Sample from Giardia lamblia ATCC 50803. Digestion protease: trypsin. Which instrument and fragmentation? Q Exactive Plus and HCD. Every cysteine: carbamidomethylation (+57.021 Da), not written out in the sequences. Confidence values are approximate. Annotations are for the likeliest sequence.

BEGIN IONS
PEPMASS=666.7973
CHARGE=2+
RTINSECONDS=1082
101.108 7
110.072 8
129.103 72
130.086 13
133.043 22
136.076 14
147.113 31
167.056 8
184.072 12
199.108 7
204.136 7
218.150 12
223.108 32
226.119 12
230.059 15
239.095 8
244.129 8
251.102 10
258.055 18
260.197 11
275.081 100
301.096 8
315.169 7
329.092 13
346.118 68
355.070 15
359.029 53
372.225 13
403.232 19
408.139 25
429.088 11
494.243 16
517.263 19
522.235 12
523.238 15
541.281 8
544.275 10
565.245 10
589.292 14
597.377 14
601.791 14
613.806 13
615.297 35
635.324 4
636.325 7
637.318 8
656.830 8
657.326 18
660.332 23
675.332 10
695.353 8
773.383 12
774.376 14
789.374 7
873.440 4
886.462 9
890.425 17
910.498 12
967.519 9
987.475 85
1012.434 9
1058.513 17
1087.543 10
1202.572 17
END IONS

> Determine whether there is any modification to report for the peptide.
The answer is no.

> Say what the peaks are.
ion	m/z
y1	147.113
y2	218.150
y4	403.232
y6	589.292
y7	660.332
y8	789.374
y9	890.425
y10	987.475
y10^2+	494.243
y11	1058.513
b2	275.081
b3	346.118
y1-18	129.103
y1-17	130.086
y3-17	315.169
b2-17	258.055
b3-17	329.092
a1	133.043
PT internal	199.108
immonium K	101.108

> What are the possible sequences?
CNAPTEAADANAK, firm

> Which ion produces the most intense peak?
The ion observed at m/z 275.081 is b2. It represents the first 2 residues (CN), charge 1+.

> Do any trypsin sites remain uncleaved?
No missed cleavages.